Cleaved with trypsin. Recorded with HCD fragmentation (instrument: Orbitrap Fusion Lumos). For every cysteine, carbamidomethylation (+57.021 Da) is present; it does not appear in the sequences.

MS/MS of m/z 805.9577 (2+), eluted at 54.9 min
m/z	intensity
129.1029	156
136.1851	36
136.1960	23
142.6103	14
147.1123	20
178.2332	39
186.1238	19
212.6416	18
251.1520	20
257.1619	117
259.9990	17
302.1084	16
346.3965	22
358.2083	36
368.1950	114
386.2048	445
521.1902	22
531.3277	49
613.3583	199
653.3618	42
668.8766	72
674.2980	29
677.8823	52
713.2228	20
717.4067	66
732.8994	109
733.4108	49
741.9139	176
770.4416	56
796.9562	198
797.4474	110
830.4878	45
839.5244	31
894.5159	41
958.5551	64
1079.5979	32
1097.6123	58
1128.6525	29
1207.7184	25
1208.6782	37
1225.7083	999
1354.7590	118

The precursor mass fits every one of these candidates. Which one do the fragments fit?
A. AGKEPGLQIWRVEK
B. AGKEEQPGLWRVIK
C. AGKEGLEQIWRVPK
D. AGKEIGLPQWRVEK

Choice A, AGKEPGLQIWRVEK. Ion matches (b and y): 17 for A, 10 for B, 10 for C and 13 for D.

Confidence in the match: 0.99
Peak annotations: 129.1029 = y1-H2O+; 147.1123 = y1+; 186.1238 = internal GK; 257.1619 = b3+; 358.2083 = a4+; 368.1950 = b4-H2O+; 386.2048 = b4+; 531.3277 = y4+; 613.3583 = y10++; 653.3618 = b7+; 668.8766 = y11-H2O++; 677.8823 = y11++; 717.4067 = y5+; 732.8994 = b13++; 733.4108 = y12-NH3++; 741.9139 = y12++; 770.4416 = y13++; 796.9562 = parent-H2O++; 797.4474 = parent-NH3++; 830.4878 = y6+; 894.5159 = b9+; 958.5551 = y7+; 1128.6525 = y9+; 1207.7184 = y10-H2O+; 1208.6782 = y10-NH3+; 1225.7083 = y10+; 1354.7590 = y11+